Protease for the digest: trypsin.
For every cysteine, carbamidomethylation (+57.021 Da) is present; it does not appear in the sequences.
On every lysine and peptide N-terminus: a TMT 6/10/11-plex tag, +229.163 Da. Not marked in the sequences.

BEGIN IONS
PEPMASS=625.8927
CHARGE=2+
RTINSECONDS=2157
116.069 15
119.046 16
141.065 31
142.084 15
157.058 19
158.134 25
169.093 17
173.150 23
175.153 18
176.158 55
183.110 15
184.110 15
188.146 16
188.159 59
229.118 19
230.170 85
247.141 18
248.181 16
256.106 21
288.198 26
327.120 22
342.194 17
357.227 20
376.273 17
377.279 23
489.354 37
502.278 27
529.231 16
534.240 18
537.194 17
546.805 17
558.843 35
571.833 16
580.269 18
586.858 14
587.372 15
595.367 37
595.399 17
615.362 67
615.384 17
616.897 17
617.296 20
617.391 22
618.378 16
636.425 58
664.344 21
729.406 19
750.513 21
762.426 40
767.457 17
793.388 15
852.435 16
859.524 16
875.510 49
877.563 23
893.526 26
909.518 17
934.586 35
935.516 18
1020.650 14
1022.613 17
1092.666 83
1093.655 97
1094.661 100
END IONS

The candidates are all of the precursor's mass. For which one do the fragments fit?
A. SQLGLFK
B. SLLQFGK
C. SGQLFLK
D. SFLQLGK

C
Matches among the b and y ions: 5 for A, 3 for B, 9 for C and 3 for D.

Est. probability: 98%
Marked peaks:
m/z 230.170: cleaved tag
m/z 376.273: y1+
m/z 489.354: y2+
m/z 502.278: b3+
m/z 615.362: b4+
m/z 636.425: y3+
m/z 762.426: b5+
m/z 875.510: b6+
m/z 877.563: y5+
m/z 934.586: y6+